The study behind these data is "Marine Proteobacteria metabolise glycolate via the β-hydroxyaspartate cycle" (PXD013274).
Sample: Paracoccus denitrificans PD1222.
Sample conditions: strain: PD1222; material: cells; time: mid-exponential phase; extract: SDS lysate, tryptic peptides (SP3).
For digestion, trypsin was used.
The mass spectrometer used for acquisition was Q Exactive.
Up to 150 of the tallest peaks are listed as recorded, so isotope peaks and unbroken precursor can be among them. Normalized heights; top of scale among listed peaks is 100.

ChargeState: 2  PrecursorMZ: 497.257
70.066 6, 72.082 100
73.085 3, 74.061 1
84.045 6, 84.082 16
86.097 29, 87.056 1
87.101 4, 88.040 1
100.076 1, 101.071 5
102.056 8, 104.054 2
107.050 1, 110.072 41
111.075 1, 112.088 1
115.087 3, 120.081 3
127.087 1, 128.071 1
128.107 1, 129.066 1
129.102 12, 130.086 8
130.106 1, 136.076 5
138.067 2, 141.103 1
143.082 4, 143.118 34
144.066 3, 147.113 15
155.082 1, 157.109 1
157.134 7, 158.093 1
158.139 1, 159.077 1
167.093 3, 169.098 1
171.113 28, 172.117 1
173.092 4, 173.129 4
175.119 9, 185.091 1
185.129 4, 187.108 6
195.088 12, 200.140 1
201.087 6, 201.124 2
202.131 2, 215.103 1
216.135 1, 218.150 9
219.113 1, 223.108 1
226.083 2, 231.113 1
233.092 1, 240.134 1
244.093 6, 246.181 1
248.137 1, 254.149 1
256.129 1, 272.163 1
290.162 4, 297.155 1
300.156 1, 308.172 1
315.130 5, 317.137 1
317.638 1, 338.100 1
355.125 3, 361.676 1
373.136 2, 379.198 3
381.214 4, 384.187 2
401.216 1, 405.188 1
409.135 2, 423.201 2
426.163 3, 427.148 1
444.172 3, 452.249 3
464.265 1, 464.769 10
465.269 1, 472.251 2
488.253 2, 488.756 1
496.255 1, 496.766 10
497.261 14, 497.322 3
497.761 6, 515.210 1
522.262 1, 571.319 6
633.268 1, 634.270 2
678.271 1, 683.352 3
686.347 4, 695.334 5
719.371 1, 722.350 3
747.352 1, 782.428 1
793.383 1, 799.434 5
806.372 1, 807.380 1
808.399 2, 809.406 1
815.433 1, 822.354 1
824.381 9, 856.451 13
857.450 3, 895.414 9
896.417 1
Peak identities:
- 175.119: y1+ +R
- 401.216: y3+ +PE
- 472.251: y4+ +A
- 571.319: y5+ +V
- 686.347: y6+ +D
- 799.434: y7+ +L
- 856.451: y8+ +G
- 195.088: b2+ +HG
- 308.172: b3+ +L
- 423.201: b4+ +D
- 522.262: b5+ +V
- 297.155: b6++ +A
- 157.109: y1-H2O+
- 158.093: y1-NH3+
- 384.187: y3-NH3+
- 290.162: b3-H2O+
- 405.188: b4-H2O+
- 167.093: a2+
- 488.253: parent-H2O++
- 497.261: parent++
- 141.103: AP-CO internal
- 143.118: GL-CO internal
- 169.098: AP internal
- 171.113: GL internal
- 187.108: DV-CO internal
- 215.103: DV internal
- 70.066: imm P
- 72.082: imm V
- 84.045: imm E-H2O
- 86.097: imm L/I
- 88.040: imm D
- 102.056: imm E
- 110.072: imm H
- 112.088: imm R-NH3
- 73.085: imm V 13C
- 87.101: imm L/I 13C
- 111.075: imm H 13C
- 172.117: GL internal 13C
- 488.756: parent-H2O++ 13C
- 497.761: parent++ 13C
- 857.450: y8+ 13C
Match: HGLDVAPER
Est. probability: 90%
Mods: none
Theoretical neutral mass: 992.5039 Da
Bond coverage: 7 of 8
Observed mass: 992.499 Da